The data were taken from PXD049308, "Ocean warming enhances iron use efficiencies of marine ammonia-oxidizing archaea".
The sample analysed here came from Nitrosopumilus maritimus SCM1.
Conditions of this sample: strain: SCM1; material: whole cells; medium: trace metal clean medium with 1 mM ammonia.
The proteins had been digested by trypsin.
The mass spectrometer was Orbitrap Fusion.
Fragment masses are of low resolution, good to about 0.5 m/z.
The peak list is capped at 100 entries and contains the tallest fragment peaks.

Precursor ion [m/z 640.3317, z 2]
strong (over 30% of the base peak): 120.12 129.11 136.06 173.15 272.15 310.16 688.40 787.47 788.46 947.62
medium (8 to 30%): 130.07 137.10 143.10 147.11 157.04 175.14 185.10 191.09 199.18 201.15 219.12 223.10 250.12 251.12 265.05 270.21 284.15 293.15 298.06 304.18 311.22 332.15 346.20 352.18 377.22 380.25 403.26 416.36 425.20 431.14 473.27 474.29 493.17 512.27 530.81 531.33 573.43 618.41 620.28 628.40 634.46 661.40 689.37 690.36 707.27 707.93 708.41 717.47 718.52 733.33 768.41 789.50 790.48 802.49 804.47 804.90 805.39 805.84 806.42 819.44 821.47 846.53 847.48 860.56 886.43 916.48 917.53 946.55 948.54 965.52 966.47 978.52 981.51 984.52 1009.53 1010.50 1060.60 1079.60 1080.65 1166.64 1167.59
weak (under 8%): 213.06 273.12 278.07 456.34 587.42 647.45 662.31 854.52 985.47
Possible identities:
* LSYEVDGLVER (0.99)
Mods: none
Chemical formula: C56H90N14O20
Intensity explained: 27%
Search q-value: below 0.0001
Species: Nitrosopumilus maritimus
Order not shown by the fragments: G7-L8
Ion assignments:
175.14,y1+
304.18,y2+
403.26,y3+
573.43,y5+
688.40,y6+
787.47,y7+
916.48,y8+
1079.60,y9+
1166.64,y10+
201.15,b2+
493.17,b4+
707.27,b6+
278.07,y5-H2O++
346.20,b3-H2O+
173.15,a2+
136.06,imm Y
917.53,y8+ isotope
1080.65,y9+ isotope
1167.59,y10+ isotope